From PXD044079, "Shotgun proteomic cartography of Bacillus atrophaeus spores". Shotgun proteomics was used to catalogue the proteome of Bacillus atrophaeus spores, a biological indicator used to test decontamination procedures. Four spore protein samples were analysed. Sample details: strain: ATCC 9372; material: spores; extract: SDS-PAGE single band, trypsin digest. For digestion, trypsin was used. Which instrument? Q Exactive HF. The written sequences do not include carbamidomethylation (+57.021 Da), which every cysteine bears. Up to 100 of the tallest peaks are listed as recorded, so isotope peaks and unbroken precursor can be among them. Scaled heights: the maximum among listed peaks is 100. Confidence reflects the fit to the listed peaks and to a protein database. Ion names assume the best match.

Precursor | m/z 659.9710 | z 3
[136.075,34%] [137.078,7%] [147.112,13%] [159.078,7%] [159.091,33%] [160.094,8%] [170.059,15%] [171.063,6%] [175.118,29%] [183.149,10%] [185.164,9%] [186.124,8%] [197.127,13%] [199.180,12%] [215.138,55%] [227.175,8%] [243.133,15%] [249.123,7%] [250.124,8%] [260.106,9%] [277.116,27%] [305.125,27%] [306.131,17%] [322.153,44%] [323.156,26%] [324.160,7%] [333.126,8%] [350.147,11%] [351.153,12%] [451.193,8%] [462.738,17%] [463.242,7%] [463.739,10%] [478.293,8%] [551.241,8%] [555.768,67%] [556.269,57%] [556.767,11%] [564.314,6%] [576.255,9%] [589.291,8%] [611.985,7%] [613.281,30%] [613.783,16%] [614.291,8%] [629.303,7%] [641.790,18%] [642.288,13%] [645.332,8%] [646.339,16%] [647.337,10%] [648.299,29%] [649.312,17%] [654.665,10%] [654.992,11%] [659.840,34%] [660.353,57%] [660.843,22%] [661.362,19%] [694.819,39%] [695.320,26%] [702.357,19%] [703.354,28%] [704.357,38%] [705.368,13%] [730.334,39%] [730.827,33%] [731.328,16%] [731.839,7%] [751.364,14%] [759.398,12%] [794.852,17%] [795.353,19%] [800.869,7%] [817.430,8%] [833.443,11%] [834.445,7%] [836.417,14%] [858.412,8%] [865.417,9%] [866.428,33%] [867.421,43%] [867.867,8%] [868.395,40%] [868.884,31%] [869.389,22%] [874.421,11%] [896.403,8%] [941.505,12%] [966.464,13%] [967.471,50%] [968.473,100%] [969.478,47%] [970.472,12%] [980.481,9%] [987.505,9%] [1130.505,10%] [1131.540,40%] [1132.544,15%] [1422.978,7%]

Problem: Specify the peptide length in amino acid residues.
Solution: Peptide length = 16 residues.

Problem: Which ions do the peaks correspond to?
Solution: 175.12 is y1 +R | 478.29 is y3 +RF | 462.74 is y7 2+ | 555.77 is y9 2+ +GE | 613.28 is y10 2+ +N[Deamidated] | 694.82 is y11 2+ +Y | 730.33 is y12 2+ +A | 794.85 is y13 2+ +E | 868.40 is y14 2+ +F | 243.13 is b2 +EI | 836.42 is y6-NH3 | 215.14 is a2 | 136.08 is imm Y | 137.08 is imm Y M+1 | 463.24 is y7 2+ M+1 | 556.27 is y9 2+ M+1 | 556.77 is y9 2+ M+2 | 613.78 is y10 2+ M+1 | 695.32 is y11 2+ M+1 | 795.35 is y13 2+ M+1

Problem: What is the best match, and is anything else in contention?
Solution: EIFEAYN[Deamidated]GEAPYDRFR
Posterior probability: 0.99
Not ruled out: -

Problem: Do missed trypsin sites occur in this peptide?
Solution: 1: after R14.

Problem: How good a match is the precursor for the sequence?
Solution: We calculate m/z 659.9708, so the error is +0.4 ppm.

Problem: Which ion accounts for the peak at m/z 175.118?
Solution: Ion y1 is the peak at m/z 175.118: the last residue (R), charge 1+.